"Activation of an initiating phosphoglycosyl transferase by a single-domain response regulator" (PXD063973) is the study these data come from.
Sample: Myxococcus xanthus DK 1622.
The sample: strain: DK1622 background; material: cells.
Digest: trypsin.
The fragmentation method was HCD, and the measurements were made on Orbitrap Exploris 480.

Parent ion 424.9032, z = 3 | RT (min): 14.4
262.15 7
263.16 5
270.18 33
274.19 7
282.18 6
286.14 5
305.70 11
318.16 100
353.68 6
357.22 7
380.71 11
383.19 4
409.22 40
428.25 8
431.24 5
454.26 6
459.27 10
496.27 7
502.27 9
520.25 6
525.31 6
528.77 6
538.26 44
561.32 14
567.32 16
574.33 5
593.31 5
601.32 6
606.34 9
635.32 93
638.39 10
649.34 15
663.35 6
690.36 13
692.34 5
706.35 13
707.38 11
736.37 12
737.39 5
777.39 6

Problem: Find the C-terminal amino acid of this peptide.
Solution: It is arginine (R).

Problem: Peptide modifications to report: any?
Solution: Negative.

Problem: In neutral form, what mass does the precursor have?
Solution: Take the m/z, subtract 1.00728, multiply what remains by 3, and you get 1271.688 Da.

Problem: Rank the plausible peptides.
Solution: VKEPIAPEYAR (prob. 99%)

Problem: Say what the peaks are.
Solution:
282.18,int PIA
318.16,y5 2+
353.68,y6 2+
409.22,y3
454.26,b4
520.25,y4-H2O
538.26,y4
635.32,y5
638.39,b6
706.35,y6